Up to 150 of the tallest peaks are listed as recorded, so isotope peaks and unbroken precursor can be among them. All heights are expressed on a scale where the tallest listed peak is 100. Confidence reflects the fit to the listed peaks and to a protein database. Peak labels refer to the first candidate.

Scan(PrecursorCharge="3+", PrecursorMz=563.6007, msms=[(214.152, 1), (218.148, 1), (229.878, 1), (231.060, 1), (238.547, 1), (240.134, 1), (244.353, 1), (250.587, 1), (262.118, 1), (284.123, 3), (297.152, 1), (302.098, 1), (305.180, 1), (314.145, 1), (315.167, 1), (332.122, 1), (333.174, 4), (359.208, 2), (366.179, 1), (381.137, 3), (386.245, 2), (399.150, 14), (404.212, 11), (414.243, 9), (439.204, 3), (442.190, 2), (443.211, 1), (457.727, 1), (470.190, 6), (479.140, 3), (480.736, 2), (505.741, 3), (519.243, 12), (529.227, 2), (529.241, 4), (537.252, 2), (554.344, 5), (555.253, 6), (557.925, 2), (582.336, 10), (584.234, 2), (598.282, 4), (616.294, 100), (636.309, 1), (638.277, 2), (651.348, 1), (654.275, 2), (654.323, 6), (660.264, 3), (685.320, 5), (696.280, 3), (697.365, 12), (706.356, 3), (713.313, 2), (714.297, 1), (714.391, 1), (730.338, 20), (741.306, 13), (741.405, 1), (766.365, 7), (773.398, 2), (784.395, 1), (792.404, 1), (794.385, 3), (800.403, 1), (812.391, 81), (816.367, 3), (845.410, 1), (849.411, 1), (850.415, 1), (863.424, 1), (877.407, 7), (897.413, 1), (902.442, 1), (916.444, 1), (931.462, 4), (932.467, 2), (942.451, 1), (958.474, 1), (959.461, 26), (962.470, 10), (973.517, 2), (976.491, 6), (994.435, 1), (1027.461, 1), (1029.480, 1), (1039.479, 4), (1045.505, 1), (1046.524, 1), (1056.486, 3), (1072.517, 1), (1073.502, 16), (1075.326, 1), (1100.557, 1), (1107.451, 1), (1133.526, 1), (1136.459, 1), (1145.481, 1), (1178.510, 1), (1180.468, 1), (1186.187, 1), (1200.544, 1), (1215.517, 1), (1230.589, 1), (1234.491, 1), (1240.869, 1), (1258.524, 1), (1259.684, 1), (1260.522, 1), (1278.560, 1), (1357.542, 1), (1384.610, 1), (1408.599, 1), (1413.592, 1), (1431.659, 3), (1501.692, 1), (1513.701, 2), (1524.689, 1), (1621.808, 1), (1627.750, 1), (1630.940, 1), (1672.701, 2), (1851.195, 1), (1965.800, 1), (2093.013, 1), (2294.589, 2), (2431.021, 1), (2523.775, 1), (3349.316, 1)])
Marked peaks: 218.148 = y2, 333.174 = y3, 404.212 = y4, 519.243 = y5, 616.294 = y6, 730.338 = y7, 877.407 = y8, 439.204 = y8++, 1107.451 = y10, 1178.510 = y11, 638.277 = y12++, 1431.659 = y13, 414.243 = b4, 582.336 = b6, 697.365 = b7, 812.391 = b8, 959.461 = b9, 1073.502 = b10, 537.252 = b10++, 315.167 = y3-H2O, 598.282 = y6-H2O, 713.313 = y7-NH3, 1258.524 = y12-NH3, 1513.701 = y14-NH3, 240.134 = b3-H2O, 794.385 = b8-H2O, 1056.486 = b10-NH3, 1524.689 = b15-H2O, 554.344 = a6, 784.395 = a8, 931.462 = a9, 1045.505 = a10, 557.925 = p-NH3+++, 231.060 = N[+0.9840]D internal, 262.118 = FN internal, 284.123 = PAN[+0.9840] internal, 302.098 = AN[+0.9840]D internal, 399.150 = PAN[+0.9840]D internal, 470.190 = PDADA internal, 660.264 = PAN[+0.9840]DFN internal, 932.467 = a9 isotope
Rank 1: GTVRPAN[+0.9840]DFNPDADAK, probability 99%
Formula: C71H109N21O27 | Calculated mass: 1687.7802 Da | Error: +0.1 ppm | Explained intensity: 73%

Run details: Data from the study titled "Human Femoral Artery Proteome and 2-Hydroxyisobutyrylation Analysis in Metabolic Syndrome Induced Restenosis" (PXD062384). The sample under study is from Homo sapiens. Enzyme: trypsin. Instrument used: timsTOF Pro. These are deconvoluted peaks, so an ion of higher charge, the precursor included, can appear at its 1+ m/z.